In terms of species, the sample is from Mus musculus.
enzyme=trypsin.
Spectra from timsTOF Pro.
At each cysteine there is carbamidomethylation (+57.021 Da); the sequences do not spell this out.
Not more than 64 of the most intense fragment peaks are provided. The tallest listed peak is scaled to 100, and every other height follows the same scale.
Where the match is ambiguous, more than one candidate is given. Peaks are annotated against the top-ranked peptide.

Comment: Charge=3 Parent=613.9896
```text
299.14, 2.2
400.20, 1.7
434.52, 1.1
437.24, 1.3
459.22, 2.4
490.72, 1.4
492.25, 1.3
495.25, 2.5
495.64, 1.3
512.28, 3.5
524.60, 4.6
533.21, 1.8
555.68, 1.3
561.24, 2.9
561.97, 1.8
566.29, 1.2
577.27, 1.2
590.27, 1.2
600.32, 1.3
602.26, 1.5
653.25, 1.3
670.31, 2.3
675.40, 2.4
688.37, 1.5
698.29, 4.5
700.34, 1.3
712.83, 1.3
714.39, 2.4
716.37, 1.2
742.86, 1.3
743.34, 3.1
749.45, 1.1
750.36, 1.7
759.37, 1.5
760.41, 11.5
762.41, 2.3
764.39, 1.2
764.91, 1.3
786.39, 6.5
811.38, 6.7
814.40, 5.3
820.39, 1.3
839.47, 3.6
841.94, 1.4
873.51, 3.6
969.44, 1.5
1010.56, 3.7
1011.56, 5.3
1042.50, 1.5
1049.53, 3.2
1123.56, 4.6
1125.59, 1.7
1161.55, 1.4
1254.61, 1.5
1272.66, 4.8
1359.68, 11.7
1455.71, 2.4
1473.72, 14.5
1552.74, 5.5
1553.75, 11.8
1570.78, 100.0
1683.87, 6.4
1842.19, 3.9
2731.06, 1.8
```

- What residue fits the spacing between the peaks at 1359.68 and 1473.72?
  Observed 114.04, residue mass 114.04, matched to asparagine (N).

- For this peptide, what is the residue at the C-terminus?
  R, arginine.

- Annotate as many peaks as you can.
  y6 = 760.41; y7 +I = 873.51; y7++ = 437.24; y8 +H = 1010.56; y9 +D = 1125.59; y10 +F = 1272.66; y11 +S = 1359.68; y12 +N = 1473.72; y13 +P = 1570.78; y14 +I = 1683.87; y10-H2O = 1254.61; y12-H2O = 1455.71; y13-H2O = 1552.74; y13-NH3 = 1553.75

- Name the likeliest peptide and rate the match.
  GVIPNSFDHIFTHISR
Confidence: 0.99

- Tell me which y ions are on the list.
  y6, y7, y8, y9, y10, y11, y12, y13 and y14.